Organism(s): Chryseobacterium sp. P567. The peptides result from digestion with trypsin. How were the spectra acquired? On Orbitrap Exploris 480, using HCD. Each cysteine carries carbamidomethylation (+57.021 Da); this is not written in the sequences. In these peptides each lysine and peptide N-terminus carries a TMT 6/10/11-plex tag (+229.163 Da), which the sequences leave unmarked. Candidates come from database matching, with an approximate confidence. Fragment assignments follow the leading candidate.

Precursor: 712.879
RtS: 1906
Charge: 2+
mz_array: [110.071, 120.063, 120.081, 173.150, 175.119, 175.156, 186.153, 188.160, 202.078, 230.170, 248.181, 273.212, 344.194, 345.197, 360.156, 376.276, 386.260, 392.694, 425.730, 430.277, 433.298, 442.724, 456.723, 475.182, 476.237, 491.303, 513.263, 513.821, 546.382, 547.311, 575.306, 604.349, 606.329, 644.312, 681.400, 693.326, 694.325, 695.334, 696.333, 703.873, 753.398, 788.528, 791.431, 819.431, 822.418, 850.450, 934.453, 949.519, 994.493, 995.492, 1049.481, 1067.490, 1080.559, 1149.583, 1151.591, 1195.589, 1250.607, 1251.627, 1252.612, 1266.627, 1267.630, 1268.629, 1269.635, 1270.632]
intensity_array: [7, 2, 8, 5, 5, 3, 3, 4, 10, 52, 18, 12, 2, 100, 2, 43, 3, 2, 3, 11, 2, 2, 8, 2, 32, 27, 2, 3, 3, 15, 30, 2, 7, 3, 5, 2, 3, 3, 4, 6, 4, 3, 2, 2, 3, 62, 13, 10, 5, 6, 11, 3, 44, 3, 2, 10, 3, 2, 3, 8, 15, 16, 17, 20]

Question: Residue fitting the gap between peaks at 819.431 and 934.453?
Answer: Spacing 115.022 -> aspartate (D), residue mass 115.027.

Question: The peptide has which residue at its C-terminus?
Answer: Lysine, written K.

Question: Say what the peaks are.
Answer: y1 +K (376.276); y2 +D (491.303); y3 +D (606.329); y4 +F (753.398); y5 +P (850.450); y5^2 (425.730); y6 +V (949.519); y7 +M (1080.559); b1 +N[Deamidated] (345.197); b2 +M (476.237); b3 +V (575.306); b5 +PF (819.431); b6 +D (934.453); b7 +D (1049.481); a3 (547.311); a5 (791.431); precursor-18^2 (703.873); VPF internal (344.194); PFD internal (360.156); PFDD internal (475.182); imm(F) (120.081); intact tag (230.170)

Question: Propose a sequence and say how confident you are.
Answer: N[Deamidated]MVPFDDK
Confidence in the match: 0.99

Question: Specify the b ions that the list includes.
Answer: b1, b2, b3, b5, b6 and b7.

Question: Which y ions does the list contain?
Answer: y1, y2, y3, y4, y5, y6 and y7.